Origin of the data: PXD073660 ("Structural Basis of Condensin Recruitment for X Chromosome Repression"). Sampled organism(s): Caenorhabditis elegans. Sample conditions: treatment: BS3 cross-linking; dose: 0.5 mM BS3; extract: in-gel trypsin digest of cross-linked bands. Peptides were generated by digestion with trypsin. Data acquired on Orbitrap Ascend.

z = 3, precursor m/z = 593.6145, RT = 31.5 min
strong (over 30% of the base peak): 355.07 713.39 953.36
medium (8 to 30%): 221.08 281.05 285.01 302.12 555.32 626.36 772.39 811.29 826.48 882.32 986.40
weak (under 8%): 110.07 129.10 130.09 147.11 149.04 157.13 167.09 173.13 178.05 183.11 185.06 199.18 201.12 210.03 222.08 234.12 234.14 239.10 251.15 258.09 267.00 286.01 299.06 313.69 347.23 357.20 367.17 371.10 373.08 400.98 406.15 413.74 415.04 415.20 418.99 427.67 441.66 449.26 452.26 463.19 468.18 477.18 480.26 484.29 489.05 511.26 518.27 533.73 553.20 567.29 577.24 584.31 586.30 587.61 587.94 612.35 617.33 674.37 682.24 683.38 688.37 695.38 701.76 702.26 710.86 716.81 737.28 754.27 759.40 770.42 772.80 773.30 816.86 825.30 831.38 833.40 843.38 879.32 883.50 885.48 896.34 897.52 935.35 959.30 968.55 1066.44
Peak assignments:
y(1) +K: 147.11
y(2) +S: 234.14
y(3) +L: 347.23
y(4) +H: 484.29
y(5) +A: 555.32
y(6) +A: 626.36
y(6)(2+): 313.69
y(7) +S: 713.39
y(7)(2+): 357.20
y(8) +L: 826.48
y(8)(2+): 413.74
y(9) +A: 897.52
y(9)(2+): 449.26
y(10) +A: 968.55
y(13)(2+) +H[+57.0215]EE: 710.86
b(4): 553.20
b(5) +E: 682.24
b(6) +E: 811.29
b(6)(2+): 406.15
b(7) +A: 882.32
b(7)(2+): 441.66
b(8) +A: 953.36
b(8)(2+): 477.18
b(9) +L: 1066.44
b(9)(2+): 533.73
b(10)(2+) +S: 577.24
b(13)(2+) +AAH: 716.81
b(15)(2+) +LS: 816.86
y(1)-H2O: 129.10
y(1)-NH3: 130.09
y(7)-H2O: 695.38
b(8)-H2O: 935.35
b(8)-H2O(2+): 468.18
precursor-H2O(3+): 587.61
precursor-NH3(3+): 587.94
internal LS-CO: 173.13
internal LS-H2O: 183.11
internal LS: 201.12
internal HL: 251.15
internal SAAH: 367.17
immonium H: 110.07
Best candidate: DDQH[+57.0215]EEAALSAAHLSK
Chance of being right: 75%
Not ruled out: something else (prob. 25%)
Precursor neutral mass: 1777.822 Da